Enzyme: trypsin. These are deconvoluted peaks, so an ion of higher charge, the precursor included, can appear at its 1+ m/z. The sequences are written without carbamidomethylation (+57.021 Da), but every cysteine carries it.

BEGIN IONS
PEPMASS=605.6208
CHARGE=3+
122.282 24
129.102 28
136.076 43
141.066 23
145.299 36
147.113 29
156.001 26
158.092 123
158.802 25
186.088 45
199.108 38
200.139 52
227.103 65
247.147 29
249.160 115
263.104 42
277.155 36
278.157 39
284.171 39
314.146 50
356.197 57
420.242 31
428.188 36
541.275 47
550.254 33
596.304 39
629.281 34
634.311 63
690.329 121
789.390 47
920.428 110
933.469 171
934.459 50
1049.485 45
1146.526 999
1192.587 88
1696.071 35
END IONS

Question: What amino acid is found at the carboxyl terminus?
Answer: Lysine, i.e. K.

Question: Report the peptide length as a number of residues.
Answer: Residues: 15.

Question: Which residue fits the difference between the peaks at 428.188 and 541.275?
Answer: gap=113.087; residue=leucine or isoleucine (L/I); residue mass=113.084

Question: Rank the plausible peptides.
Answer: NAQNLQPEMVENYHK (prob. 99%)

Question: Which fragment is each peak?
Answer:
- y1-H2O, 129.102
- Imm-Y, 136.076
- y1, 147.113
- a2, 158.092
- b2, 186.088
- int(PE-CO), 199.108
- int(PE), 227.103
- y2, 284.171
- b3, 314.146
- b4, 428.188
- b5, 541.275
- y10-NH3^2, 629.281
- y5, 690.329
- y6, 789.390
- y7, 920.428
- y8, 1049.485
- y9, 1146.526

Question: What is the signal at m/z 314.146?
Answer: m/z 314.146 is b3: the first 3 residues (NAQ), charge 1+.

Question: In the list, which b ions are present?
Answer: b2, b3, b4 and b5.